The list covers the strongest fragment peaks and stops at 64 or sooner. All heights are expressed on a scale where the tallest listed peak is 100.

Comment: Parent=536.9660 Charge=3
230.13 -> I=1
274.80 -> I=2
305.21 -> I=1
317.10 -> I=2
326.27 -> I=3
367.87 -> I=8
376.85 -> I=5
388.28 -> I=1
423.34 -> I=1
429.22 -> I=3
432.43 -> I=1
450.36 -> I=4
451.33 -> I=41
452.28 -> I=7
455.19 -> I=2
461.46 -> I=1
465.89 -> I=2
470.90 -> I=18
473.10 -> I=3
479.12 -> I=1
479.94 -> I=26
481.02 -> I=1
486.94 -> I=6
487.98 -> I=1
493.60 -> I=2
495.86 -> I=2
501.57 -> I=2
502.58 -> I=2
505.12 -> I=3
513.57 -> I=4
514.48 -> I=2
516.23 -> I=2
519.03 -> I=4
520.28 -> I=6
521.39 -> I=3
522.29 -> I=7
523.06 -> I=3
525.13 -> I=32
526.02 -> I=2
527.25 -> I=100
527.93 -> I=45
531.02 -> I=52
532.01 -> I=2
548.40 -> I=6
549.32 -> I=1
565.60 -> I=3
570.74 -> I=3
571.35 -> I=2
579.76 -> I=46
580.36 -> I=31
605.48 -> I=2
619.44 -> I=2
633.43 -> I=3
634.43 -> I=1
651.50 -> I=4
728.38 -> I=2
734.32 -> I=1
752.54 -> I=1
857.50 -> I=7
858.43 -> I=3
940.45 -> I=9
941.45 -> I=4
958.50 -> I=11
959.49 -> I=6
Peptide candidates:
1) [TMTpro]-MEYETLSK[TMTpro] (95%)
Chemical formula: C59[13C]14H119N11[15N]4O22S
Calculated monoisotopic mass: 1607.8726 Da
Intensity explained: 64%
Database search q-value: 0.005
Annotated peaks:
527.25: b6-H2O²⁺
531.02: parent-H2O³⁺
579.76: b7²⁺
451.33: y1
479.94: b5²⁺
470.90: b5-H2O²⁺
958.50: b5
940.45: b5-H2O
367.87: y4-H2O²⁺
857.50: b4
452.28: y1 13C
959.49: b5 13C
376.85: y4²⁺
941.45: b5-H2O 13C
651.50: y3
326.27: y3²⁺
429.22: b4²⁺
633.43: y3-H2O
858.43: b4 13C
728.38: b3
634.43: y3-H2O 13C

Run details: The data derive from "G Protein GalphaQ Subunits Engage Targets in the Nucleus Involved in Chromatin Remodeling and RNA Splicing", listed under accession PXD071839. Organism(s): Homo sapiens. Experimental condition: strain: HEK293A; material: cells; extract: streptavidin pulldown of biotinylated proteins; multiplexed conditions: Galphaq(Q209L)-TurboID, Galphaq(wild type)-TurboID, TurboID-CaaX control. Protease for the digest: trypsin. Measured on Orbitrap Fusion (CID). Fragment tolerance: 0.5 m/z.